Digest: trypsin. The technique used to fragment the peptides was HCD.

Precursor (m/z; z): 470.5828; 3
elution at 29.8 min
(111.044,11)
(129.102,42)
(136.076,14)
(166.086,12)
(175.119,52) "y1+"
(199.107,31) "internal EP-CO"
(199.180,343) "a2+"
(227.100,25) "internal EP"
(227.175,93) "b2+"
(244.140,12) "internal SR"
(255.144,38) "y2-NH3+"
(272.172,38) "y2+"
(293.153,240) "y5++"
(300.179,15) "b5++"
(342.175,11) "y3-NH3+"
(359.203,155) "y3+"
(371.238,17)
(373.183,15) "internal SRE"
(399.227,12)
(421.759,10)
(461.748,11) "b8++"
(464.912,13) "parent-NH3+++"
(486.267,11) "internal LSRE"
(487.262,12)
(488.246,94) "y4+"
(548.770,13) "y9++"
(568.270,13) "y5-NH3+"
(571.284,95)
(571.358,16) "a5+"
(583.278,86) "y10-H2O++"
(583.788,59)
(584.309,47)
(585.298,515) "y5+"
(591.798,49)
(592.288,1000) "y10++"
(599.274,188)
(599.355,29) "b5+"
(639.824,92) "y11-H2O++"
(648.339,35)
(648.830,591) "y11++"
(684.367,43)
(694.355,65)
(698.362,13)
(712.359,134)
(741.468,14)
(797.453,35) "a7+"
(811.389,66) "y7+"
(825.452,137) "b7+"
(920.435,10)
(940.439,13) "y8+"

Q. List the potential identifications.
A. {"ILSREPEPQ[+0.9840]SPR": 0.99}

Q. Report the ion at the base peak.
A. The ion observed at m/z 592.288 is y10++. It represents the last 10 residues (SREPEPQSPR), charge 2+.

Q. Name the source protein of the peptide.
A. Protein TESPA1 (TESPA1, A2RU30), residues 269 to 280.

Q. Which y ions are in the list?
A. y1, y2, y3, y4, y5, y7, y8, y9, y10 and y11.